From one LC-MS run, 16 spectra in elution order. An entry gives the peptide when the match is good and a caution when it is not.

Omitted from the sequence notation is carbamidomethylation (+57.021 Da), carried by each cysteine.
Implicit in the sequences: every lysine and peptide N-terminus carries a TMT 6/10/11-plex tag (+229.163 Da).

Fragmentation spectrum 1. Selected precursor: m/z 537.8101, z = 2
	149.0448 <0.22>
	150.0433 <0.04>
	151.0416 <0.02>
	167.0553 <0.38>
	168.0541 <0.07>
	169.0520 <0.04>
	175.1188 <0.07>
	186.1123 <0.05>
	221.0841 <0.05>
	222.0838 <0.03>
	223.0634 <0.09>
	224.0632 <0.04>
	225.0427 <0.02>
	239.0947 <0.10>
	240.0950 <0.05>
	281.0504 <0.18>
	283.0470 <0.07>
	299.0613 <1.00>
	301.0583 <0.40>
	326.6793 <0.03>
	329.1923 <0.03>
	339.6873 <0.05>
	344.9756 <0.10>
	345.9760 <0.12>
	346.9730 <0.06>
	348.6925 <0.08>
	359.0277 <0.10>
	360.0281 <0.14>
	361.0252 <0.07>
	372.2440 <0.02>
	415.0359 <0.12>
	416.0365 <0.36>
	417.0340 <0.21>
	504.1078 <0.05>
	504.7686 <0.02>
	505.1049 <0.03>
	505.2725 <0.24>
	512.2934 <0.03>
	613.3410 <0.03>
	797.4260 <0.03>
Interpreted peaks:
* 175.1188 = y1+
Best match: QIAEQTR
ID confidence: 0.60
Competing matches: none of these (prob. 0.40)

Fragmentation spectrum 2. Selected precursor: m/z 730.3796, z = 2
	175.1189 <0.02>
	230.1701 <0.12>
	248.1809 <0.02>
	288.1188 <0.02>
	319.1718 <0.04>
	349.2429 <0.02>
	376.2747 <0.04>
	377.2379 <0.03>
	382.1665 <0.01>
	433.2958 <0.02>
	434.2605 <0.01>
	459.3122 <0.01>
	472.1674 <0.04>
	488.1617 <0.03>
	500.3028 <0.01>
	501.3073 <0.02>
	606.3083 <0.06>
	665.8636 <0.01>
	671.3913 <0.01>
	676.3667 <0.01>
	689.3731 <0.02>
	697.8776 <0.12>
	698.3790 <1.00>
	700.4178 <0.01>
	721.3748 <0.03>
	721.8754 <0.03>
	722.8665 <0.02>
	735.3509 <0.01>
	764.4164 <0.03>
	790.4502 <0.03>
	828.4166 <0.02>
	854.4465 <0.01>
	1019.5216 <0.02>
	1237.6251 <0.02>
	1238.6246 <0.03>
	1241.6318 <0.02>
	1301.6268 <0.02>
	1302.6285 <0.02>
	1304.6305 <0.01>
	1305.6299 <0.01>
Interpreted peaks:
* 230.1701 = cleaved tag
* 349.2429 = a1+
* 376.2747 = y1+
* 377.2379 = b1+
* 434.2605 = b2+
* 459.3122 = y2-CH4SO+
* 606.3083 = b4+
* 698.3790 = precursor-CH4SO++
* 721.3748 = precursor-H2O++
* 721.8754 = precursor-H2O++ 13C
* 735.3509 = b5+
* 790.4502 = y5-CH4SO+
* 854.4465 = y5+
* 1019.5216 = y8-CH4SO+
Best match: FGGDETTM(+15.99)K
ID confidence: 0.90
Competing matches: none close
Monoisotopic mass: 1458.7430 Da
Precursor error: +1.1 ppm
Share of listed intensity explained: 70%
Bond coverage: 5 of 8

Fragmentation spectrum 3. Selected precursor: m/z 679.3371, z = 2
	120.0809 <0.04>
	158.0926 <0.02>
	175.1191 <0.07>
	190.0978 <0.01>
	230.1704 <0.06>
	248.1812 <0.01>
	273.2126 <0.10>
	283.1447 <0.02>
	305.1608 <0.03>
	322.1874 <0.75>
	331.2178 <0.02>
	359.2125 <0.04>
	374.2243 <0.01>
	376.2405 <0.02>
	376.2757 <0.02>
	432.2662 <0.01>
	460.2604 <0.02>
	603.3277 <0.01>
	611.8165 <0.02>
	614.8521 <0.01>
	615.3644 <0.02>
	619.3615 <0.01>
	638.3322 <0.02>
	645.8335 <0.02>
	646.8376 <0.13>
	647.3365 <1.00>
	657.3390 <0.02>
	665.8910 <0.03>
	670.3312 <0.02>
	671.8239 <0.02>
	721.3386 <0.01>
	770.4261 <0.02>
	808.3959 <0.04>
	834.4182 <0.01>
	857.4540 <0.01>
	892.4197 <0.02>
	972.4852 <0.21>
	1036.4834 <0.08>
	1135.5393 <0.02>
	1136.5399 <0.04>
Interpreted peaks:
* 120.0809 = F immonium
* 158.0926 = y1-NH3+
* 175.1191 = y1+
* 230.1704 = cleaved tag
* 305.1608 = y2-NH3+
* 322.1874 = y2+
* 331.2178 = a1+
* 359.2125 = b1+
* 432.2662 = a2+
* 460.2604 = b2+
* 647.3365 = precursor-CH4SO++
* 657.3390 = b4-CH4SO+
* 670.3312 = precursor-H2O++
* 721.3386 = b4+
* 770.4261 = b5-CH4SO+
* 834.4182 = b5+
* 857.4540 = b6-CH4SO+
* 972.4852 = b7-CH4SO+
* 1036.4834 = b7+
Best match: ETM(+15.99)NISDFR
ID confidence: 0.99
Competing matches: none close
Monoisotopic mass: 1356.6547 Da
Precursor error: +3.7 ppm
Share of listed intensity explained: 80%
Bond coverage: 6 of 8

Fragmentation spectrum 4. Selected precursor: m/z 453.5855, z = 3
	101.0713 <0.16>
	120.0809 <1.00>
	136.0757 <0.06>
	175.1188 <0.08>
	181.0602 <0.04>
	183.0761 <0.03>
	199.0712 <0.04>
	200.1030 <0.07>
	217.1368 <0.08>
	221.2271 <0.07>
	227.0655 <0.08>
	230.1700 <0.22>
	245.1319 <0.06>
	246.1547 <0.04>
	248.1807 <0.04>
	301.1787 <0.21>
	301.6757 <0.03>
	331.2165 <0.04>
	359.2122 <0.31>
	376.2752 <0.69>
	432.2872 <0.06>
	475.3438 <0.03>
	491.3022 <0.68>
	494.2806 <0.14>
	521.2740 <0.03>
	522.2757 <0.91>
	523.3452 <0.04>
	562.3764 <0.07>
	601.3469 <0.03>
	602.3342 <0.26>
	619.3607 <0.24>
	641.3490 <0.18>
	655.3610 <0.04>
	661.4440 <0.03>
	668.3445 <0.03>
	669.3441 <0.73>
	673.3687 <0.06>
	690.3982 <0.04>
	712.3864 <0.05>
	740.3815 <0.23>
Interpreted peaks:
* 101.0713 = Q immonium
* 120.0809 = F immonium
* 136.0757 = Y immonium
* 200.1030 = internal AQ
* 230.1700 = cleaved tag
* 246.1547 = y2++
* 301.1787 = y3-H2O++
* 331.2165 = a1+
* 359.2122 = b1+
* 376.2752 = y1+
* 491.3022 = y2+
* 494.2806 = a2+
* 522.2757 = b2+
* 601.3469 = y3-H2O+
* 602.3342 = y3-NH3+
* 619.3607 = y3+
* 641.3490 = a3+
* 669.3441 = b3+
* 673.3687 = y4-NH3+
* 690.3982 = y4+
* 712.3864 = a4+
* 740.3815 = b4+
Best match: EYFAQDK
ID confidence: 0.99
Competing matches: none close
Monoisotopic mass: 1357.7284 Da
Precursor error: +4.6 ppm
Share of listed intensity explained: 88%
Bond coverage: 6 of 6

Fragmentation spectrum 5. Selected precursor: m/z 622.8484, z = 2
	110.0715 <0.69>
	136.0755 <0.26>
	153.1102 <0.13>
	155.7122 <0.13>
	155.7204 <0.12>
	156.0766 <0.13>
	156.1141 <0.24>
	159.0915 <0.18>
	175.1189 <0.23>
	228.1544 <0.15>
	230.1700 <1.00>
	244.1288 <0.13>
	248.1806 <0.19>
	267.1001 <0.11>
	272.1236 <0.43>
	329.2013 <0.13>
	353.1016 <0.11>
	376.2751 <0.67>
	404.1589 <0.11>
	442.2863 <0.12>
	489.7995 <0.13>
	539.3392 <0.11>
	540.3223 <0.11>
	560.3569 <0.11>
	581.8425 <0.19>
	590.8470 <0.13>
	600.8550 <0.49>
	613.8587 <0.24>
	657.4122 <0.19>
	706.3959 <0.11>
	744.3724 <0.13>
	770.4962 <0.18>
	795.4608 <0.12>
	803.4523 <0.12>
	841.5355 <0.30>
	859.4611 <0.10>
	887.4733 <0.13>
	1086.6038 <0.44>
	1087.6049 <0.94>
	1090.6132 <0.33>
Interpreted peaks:
* 110.0715 = H immonium
* 230.1700 = cleaved tag
* 267.1001 = y2+
* 404.1589 = y3+
* 489.7995 = b7++
* 540.3223 = b8++
* 590.8470 = precursor-CH4SO++
* 657.4122 = b4+
* 770.4962 = b5+
* 841.5355 = b6+
Best match: SLVQLAHTM(+15.99)
ID confidence: 0.99
Competing matches: none close
Monoisotopic mass: 1243.6797 Da
Precursor error: +2.0 ppm
Share of listed intensity explained: 30%
Bond coverage: 5 of 8

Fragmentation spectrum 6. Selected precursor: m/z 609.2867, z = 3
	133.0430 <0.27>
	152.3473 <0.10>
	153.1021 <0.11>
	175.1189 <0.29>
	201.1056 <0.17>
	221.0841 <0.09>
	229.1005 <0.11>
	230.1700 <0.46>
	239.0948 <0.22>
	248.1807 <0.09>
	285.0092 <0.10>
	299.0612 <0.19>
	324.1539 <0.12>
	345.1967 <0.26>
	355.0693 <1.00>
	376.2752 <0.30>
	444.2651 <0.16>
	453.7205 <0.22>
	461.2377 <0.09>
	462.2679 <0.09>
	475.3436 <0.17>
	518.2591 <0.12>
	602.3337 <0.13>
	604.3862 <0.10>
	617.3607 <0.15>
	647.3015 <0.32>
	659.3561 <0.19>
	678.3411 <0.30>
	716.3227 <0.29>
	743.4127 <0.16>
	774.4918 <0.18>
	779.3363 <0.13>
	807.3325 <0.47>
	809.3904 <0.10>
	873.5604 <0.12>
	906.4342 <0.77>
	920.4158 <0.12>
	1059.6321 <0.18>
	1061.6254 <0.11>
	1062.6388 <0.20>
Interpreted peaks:
* 133.0430 = C(cam) immonium
* 175.1189 = y1+
* 230.1700 = cleaved tag
* 453.7205 = y8++
* 461.2377 = b2+
* 462.2679 = y4+
* 518.2591 = b3+
* 647.3015 = b4+
* 678.3411 = y6+
* 779.3363 = a5+
* 807.3325 = b5+
* 906.4342 = y8+
* 920.4158 = b6+
Best match: ACGECIPMSELSSR
ID confidence: 0.99
Competing matches: none close
Monoisotopic mass: 1824.8371 Da
Precursor error: +0.6 ppm
Share of listed intensity explained: 42%
Bond coverage: 8 of 13
Probable co-eluting peptide: DVGLEVK, 2+, precursor 609.38. Ions: y1+ 376.2752, b2+ 444.2651, y2+ 475.3436, y3+ 604.3862, b5+ 743.4127, y5+ 774.4918, y6+ 873.5604

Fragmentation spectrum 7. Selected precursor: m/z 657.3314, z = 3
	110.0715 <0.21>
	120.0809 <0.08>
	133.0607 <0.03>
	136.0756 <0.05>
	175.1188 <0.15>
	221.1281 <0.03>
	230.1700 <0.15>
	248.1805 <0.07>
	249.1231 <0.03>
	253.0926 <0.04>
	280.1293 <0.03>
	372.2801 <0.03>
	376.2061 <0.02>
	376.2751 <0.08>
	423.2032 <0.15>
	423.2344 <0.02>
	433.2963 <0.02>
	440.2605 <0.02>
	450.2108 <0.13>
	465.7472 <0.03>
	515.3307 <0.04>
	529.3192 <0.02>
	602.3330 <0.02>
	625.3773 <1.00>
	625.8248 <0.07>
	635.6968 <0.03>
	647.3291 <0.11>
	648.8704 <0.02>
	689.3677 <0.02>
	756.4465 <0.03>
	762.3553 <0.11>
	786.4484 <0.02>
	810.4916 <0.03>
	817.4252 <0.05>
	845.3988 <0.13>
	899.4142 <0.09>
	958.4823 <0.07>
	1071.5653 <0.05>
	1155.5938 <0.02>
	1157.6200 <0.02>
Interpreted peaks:
* 110.0715 = H immonium
* 120.0809 = F immonium
* 175.1188 = y1+
* 230.1700 = cleaved tag
* 423.2032 = b5++
* 450.2108 = y8++
* 647.3291 = y6+
* 762.3553 = y7+
* 845.3988 = b5+
* 899.4142 = y8+
* 958.4823 = b6+
* 1071.5653 = b7+
Best match: HTFDDIIHDGGVMQR
ID confidence: 0.90
Competing matches: none close
Monoisotopic mass: 1968.9679 Da
Precursor error: +2.3 ppm
Share of listed intensity explained: 42%
Bond coverage: 6 of 14

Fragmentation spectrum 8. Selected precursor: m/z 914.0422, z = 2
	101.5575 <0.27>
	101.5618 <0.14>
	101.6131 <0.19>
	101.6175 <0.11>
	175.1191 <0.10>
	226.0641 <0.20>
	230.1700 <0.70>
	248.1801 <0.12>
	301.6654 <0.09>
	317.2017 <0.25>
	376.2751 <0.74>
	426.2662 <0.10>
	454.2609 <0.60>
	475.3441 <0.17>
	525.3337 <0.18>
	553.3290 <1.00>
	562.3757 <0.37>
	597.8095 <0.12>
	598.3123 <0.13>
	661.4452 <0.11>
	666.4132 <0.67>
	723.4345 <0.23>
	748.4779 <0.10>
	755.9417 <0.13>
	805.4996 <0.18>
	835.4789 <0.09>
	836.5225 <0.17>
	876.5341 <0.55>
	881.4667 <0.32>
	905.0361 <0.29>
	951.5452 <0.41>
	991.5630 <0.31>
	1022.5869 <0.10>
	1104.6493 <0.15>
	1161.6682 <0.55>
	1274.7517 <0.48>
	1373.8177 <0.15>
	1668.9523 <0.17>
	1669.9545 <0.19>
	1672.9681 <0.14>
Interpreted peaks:
* 230.1700 = cleaved tag
* 317.2017 = b1+
* 376.2751 = y1+
* 426.2662 = a2+
* 454.2609 = b2+
* 475.3441 = y2+
* 525.3337 = a3+
* 553.3290 = b3+
* 562.3757 = y3+
* 661.4452 = y4+
* 666.4132 = b4+
* 723.4345 = b5+
* 748.4779 = y5+
* 755.9417 = y13++
* 805.4996 = y6+
* 836.5225 = b6+
* 876.5341 = y7+
* 905.0361 = precursor-H2O++
* 951.5452 = b7+
* 991.5630 = y8+
* 1022.5869 = b8+
* 1104.6493 = y9+
* 1161.6682 = y10+
* 1274.7517 = y11+
* 1373.8177 = y12+
Best match: SHVIGLDAGSVSVK
ID confidence: 0.99
Competing matches: none close
Monoisotopic mass: 1826.0667 Da
Precursor error: +1.7 ppm
Share of listed intensity explained: 78%
Bond coverage: 13 of 13

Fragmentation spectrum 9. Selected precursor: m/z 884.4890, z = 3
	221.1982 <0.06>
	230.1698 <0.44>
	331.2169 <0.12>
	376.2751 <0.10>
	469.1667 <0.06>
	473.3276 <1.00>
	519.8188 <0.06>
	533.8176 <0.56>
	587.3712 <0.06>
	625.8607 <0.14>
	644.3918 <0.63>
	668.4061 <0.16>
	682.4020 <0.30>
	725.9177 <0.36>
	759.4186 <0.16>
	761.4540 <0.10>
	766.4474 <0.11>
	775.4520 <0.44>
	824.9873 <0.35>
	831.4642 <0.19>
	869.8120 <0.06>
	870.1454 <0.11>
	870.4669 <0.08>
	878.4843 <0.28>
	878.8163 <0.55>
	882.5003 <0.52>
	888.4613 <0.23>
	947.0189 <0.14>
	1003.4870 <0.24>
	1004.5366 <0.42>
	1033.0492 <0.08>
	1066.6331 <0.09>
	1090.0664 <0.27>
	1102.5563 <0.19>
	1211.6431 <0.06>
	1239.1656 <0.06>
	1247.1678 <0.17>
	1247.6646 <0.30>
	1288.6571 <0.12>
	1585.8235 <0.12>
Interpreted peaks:
* 230.1698 = cleaved tag
* 331.2169 = b1+
* 376.2751 = y1+
* 473.3276 = y2+
* 533.8176 = b5++
* 587.3712 = y3+
* 625.8607 = b7++
* 644.3918 = y4+
* 682.4020 = b8++
* 725.9177 = b9++
* 759.4186 = y5+
* 766.4474 = b10-H2O++
* 775.4520 = b10++
* 824.9873 = b11++
* 878.4843 = precursor-H2O+++
* 878.8163 = precursor-NH3+++
* 882.5003 = b12++
* 888.4613 = y6+
* 947.0189 = b13++
* 1003.4870 = y7+
* 1004.5366 = b14++
* 1033.0492 = b15++
* 1066.6331 = b5+
* 1090.0664 = b16++
* 1102.5563 = y8+
* 1288.6571 = y10+
* 1585.8235 = y13+
Best match: TTNYKPSISVVDEDGNPK
ID confidence: 0.99
Competing matches: none close
Monoisotopic mass: 2650.4422 Da
Precursor error: +1.1 ppm
Share of listed intensity explained: 84%
Bond coverage: 13 of 17

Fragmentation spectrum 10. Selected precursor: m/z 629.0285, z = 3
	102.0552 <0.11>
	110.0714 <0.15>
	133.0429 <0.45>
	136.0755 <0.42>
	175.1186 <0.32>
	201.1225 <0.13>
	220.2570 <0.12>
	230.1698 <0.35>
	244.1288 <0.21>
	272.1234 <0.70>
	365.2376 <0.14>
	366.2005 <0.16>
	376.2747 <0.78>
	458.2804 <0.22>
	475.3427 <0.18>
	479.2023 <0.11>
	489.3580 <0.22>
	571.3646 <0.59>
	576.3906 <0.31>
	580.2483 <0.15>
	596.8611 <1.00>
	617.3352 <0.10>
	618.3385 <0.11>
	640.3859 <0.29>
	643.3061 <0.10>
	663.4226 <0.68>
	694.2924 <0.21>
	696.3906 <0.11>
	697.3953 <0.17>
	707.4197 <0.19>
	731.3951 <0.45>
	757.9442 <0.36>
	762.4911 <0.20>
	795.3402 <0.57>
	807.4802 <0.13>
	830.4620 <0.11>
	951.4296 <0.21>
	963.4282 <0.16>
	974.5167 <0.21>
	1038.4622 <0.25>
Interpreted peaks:
* 136.0755 = Y immonium
* 230.1698 = cleaved tag
* 376.2747 = y1+
* 489.3580 = y2+
* 576.3906 = y3+
* 663.4226 = y4+
* 762.4911 = y5+
Best match: DGVVTYTGTVSSLK
ID confidence: 0.90
Competing matches: none close
Monoisotopic mass: 1884.0610 Da
Precursor error: +1.4 ppm
Share of listed intensity explained: 26%
Bond coverage: 5 of 13

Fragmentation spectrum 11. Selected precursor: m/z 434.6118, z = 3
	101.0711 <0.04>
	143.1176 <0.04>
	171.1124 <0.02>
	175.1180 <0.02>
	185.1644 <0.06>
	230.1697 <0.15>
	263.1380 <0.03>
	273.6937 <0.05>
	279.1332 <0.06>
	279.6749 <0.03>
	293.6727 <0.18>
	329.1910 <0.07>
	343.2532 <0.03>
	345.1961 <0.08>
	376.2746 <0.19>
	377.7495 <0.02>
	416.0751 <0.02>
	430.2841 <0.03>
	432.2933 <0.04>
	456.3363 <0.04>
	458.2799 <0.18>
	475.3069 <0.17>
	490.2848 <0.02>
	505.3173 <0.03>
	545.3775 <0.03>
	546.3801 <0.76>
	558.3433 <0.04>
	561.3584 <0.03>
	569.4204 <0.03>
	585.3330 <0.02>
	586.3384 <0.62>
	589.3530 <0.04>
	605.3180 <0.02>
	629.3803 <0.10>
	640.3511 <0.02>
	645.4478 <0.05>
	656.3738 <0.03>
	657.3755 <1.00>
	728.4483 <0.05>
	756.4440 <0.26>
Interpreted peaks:
* 101.0711 = Q immonium
* 143.1176 = internal AV-CO
* 171.1124 = internal AV
* 230.1697 = cleaved tag
* 273.6937 = y3++
* 345.1961 = b1+
* 376.2746 = y1+
* 430.2841 = a2+
* 458.2799 = b2+
* 546.3801 = y3+
* 558.3433 = a3+
* 586.3384 = b3+
* 629.3803 = a4+
* 640.3511 = b4-NH3+
* 645.4478 = y4+
* 657.3755 = b4+
* 728.4483 = a5+
* 756.4440 = b5+
Best match: DLQAVIGK
ID confidence: 0.99
Competing matches: none close
Monoisotopic mass: 1300.8120 Da
Precursor error: +1.2 ppm
Share of listed intensity explained: 78%
Bond coverage: 6 of 7

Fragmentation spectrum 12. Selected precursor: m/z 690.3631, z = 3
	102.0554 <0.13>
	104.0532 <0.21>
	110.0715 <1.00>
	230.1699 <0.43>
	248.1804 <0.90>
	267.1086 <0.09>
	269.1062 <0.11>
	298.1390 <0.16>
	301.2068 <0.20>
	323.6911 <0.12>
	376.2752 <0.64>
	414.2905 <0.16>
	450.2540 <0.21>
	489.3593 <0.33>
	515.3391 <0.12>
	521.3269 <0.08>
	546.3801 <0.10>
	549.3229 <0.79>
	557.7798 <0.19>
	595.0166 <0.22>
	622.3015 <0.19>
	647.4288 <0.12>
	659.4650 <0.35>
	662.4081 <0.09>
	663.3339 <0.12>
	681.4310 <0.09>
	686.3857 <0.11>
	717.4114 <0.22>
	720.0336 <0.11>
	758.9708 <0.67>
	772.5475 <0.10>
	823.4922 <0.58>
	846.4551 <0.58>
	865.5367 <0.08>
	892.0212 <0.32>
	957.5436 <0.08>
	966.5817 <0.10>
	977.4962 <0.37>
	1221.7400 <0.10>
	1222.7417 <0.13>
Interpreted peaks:
* 102.0554 = E immonium
* 104.0532 = M immonium
* 110.0715 = H immonium
* 230.1699 = cleaved tag
* 376.2752 = y1+
* 663.3339 = y9-H2O++
* 717.4114 = y4-H2O+
Best match: M(+15.99)VHICEFTADLMK
ID confidence: 0.35
Competing matches: MVHICEFTADLM(+15.99)K (prob. 0.25); none of these (prob. 0.40)
Localization is not certain.
Probable co-eluting peptide: ALTFATGIK, 2+, precursor 690.44. Ions: b2+ 414.2905, y2+ 489.3593, b3+ 515.3391, y3+ 546.3801, y4+ 647.4288, b4+ 662.4081, y6+ 865.5367, y7+ 966.5817

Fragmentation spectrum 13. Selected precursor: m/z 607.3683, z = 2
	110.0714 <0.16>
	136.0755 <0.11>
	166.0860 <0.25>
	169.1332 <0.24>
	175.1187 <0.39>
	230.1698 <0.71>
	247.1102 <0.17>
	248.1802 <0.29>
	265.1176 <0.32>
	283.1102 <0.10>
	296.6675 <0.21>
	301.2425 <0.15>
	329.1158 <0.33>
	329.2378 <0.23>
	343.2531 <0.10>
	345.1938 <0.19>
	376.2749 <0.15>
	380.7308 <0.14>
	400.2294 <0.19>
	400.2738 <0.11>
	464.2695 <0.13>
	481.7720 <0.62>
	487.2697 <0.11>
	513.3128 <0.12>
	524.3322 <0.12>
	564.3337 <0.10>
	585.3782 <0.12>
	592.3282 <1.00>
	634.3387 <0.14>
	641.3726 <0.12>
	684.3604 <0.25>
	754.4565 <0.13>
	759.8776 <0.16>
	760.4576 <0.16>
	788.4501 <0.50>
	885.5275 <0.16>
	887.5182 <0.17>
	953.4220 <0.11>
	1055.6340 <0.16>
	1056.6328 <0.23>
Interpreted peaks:
* 110.0714 = H immonium
* 175.1187 = y1+
* 230.1698 = cleaved tag
* 343.2531 = b1+
* 585.3782 = b3+
Best match: LELIFGHR
ID confidence: 0.90
Competing matches: none close
Monoisotopic mass: 1212.7182 Da
Precursor error: +3.2 ppm
Share of listed intensity explained: 16%
Bond coverage: 3 of 7
Probable co-eluting peptide: GAEFM(+15.99)DGILQIGAPR, 3+, precursor 607.33. Ions: y4+ 400.2294, b3+ 487.2697, y5+ 513.3128, b4+ 634.3387, y6+ 641.3726, y7+ 754.4565, b7+ 953.4220

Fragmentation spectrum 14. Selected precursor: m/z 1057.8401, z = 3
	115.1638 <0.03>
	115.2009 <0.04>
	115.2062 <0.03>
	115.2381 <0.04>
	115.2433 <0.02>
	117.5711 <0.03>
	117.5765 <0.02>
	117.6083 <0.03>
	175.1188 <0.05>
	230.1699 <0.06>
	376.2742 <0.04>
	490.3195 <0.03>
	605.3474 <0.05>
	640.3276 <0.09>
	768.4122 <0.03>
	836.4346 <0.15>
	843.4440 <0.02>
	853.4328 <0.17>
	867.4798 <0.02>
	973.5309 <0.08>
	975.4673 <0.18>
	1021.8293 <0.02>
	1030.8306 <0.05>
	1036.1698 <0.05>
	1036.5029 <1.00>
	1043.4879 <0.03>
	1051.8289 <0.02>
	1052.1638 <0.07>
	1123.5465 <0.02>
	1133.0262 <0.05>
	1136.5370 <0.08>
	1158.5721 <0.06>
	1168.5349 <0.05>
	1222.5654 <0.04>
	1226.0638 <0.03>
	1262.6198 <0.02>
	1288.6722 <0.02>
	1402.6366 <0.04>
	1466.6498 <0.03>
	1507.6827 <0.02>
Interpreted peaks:
* 175.1188 = y1+
* 230.1699 = cleaved tag
* 640.3276 = b10++
* 836.4346 = b6+
* 843.4440 = y7-CH4SO+
* 853.4328 = b14++
* 975.4673 = b16++
* 1036.5029 = precursor-CH4SO+++
* 1051.8289 = precursor-H2O+++
* 1052.1638 = precursor-NH3+++
* 1123.5465 = b9+
* 1133.0262 = b18++
* 1136.5370 = y19-CH4SO++
* 1158.5721 = y9-CH4SO+
* 1168.5349 = y19++
* 1222.5654 = y9+
* 1226.0638 = b19++
* 1262.6198 = b10-NH3+
* 1402.6366 = y11-CH4SO+
Best match: GFSTVDSAERPITDEDWEWLTANM(+15.99)R
ID confidence: 0.45
Competing matches: GFSTVDSAERPLTDEDWEWLTANM(+15.99)R (prob. 0.45)
Mass alone cannot separate the I and L versions.

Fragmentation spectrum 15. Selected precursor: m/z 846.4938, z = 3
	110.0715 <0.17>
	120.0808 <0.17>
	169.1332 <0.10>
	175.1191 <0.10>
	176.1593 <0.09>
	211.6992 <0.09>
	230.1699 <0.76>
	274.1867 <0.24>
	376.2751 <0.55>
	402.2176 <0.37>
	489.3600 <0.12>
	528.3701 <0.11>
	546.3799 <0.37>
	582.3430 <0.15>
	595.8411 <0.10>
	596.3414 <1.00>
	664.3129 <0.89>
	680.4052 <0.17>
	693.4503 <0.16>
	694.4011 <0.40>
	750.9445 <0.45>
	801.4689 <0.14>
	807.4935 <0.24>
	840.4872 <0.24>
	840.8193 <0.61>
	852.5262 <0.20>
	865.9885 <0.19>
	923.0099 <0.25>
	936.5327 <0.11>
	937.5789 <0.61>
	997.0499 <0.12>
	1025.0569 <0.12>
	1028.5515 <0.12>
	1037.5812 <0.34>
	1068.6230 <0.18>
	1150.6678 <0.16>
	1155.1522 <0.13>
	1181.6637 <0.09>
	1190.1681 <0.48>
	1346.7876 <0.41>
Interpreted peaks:
* 120.0808 = F immonium
* 230.1699 = cleaved tag
* 376.2751 = y1+
* 402.2176 = b2+
* 489.3600 = y2+
* 528.3701 = y3-H2O+
* 546.3799 = y3+
* 596.3414 = b7++
* 664.3129 = b4+
* 693.4503 = y4+
* 694.4011 = b9++
* 750.9445 = b10++
* 801.4689 = b11++
* 807.4935 = y5+
* 840.4872 = precursor-H2O+++
* 840.8193 = precursor-NH3+++
* 852.5262 = y11++
* 865.9885 = b12++
* 923.0099 = b13++
* 936.5327 = y6+
* 937.5789 = y13++
* 1025.0569 = b15++
* 1037.5812 = y7+
* 1068.6230 = y15++
* 1150.6678 = y8+
* 1346.7876 = y10+
Best match: GDFDGIKPVITENFGLK
ID confidence: 0.99
Competing matches: none close
Monoisotopic mass: 2536.4510 Da
Precursor error: +3.4 ppm
Share of listed intensity explained: 81%
Bond coverage: 12 of 16

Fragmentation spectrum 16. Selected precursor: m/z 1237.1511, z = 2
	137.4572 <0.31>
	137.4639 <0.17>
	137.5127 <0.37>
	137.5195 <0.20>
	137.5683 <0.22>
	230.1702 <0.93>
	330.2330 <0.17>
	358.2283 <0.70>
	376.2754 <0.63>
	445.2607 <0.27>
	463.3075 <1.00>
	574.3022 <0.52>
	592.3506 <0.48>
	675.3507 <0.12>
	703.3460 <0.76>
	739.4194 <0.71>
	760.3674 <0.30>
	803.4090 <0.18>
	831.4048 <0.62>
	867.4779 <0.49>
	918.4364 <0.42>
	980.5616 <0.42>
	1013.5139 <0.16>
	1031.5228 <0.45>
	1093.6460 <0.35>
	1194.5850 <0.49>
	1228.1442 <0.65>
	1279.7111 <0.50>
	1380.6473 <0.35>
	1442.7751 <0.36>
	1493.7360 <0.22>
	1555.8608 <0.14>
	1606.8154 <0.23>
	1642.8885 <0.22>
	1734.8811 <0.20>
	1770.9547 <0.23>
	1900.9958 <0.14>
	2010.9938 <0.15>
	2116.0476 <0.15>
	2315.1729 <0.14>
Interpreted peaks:
* 230.1702 = cleaved tag
* 330.2330 = a1+
* 358.2283 = b1+
* 376.2754 = y1+
* 445.2607 = b2+
* 463.3075 = y2+
* 574.3022 = b3+
* 592.3506 = y3+
* 675.3507 = a4+
* 703.3460 = b4+
* 739.4194 = y4+
* 760.3674 = b5+
* 803.4090 = a6+
* 831.4048 = b6+
* 867.4779 = y5+
* 918.4364 = b7+
* 980.5616 = y6+
* 1013.5139 = b8-H2O+
* 1031.5228 = b8+
* 1093.6460 = y7+
* 1194.5850 = b9+
* 1228.1442 = precursor-H2O++
* 1279.7111 = y9+
* 1380.6473 = b11+
* 1442.7751 = y10+
* 1493.7360 = b12+
* 1555.8608 = y11+
* 1606.8154 = b13+
* 1642.8885 = y12+
* 1734.8811 = b14+
* 1770.9547 = y14+
* 2010.9938 = b16+
* 2116.0476 = y17+
Best match: QSEEGASLYGELLQFESK
ID confidence: 0.99
Competing matches: none close
Monoisotopic mass: 2472.2790 Da
Precursor error: +3.5 ppm
Share of listed intensity explained: 90%
Bond coverage: 16 of 17

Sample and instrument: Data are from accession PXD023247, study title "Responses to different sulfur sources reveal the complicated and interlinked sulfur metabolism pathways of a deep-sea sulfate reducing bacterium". Sample origin: Oceanidesulfovibrio marinus. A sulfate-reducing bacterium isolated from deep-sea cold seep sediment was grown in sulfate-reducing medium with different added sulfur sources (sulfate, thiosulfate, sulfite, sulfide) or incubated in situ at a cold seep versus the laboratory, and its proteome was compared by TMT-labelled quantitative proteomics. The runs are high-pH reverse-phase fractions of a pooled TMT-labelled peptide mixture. Recorded for this sample: run type: fraction series; strain: CS1; material: cells. The protein sample was treated with trypsin for digestion. The instrument in this experiment was Q Exactive Plus; ions were fragmented by HCD.